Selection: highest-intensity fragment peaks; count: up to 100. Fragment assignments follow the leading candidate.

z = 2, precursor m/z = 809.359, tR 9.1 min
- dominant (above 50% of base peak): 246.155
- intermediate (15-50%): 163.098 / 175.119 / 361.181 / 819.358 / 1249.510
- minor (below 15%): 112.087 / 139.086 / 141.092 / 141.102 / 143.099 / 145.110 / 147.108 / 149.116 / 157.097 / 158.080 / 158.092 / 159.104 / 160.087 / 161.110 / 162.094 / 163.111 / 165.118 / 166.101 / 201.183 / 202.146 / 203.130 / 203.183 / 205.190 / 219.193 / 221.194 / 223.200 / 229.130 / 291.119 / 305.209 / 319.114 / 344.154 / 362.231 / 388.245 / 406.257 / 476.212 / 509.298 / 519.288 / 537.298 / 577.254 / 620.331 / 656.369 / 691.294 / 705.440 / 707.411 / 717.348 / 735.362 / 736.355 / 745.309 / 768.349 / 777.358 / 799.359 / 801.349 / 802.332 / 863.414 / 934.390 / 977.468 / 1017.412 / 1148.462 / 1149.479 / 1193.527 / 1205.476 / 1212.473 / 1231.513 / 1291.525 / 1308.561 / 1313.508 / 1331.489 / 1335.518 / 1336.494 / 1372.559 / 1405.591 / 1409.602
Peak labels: 112.087 -> immonium R-NH3 | 158.092 -> y1-NH3 | 175.119 -> y1 | 229.130 -> y2-NH3 | 246.155 -> y2 | 305.209 -> cleaved tag | 344.154 -> y3-NH3 | 361.181 -> y3 | 406.257 -> b1 | 476.212 -> y4 | 509.298 -> a2 | 519.288 -> b2-H2O | 537.298 -> b2 | 577.254 -> y5 | 620.331 -> b3-CH4SO | 691.294 -> y6 | 735.362 -> b4-CH4SO | 777.358 -> precursor-CH4SO^2 | 799.359 -> b4 | 801.349 -> y7-H2O | 802.332 -> y7-NH3 | 819.358 -> y7 | 863.414 -> b5-CH4SO | 934.390 -> y8 | 977.468 -> b6-CH4SO | 1017.412 -> y9-CH4SO | 1148.462 -> y10-CH4SO | 1308.561 -> b9-CH4SO | 1372.559 -> b9
First choice: [+304.2054]-TMM[+15.9949]DQNTDDAR
Est. probability: 0.98
Lower-ranked matches: none
Mods: an iTRAQ 8-plex tag on the N-terminus and oxidation on M3
Source protein: Apolipoprotein Eb (A0A3Q1F5C2)
Position in protein: 125-135
Species: Acanthochromis polyacanthus
Neutral mass: 1616.703 Da
Residues the ladder does not order: none

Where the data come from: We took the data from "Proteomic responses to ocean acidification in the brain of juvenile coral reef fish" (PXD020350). The origin of the sample is Acanthochromis polyacanthus. The proteins underwent trypsin digestion. Instrument: Q Exactive HF.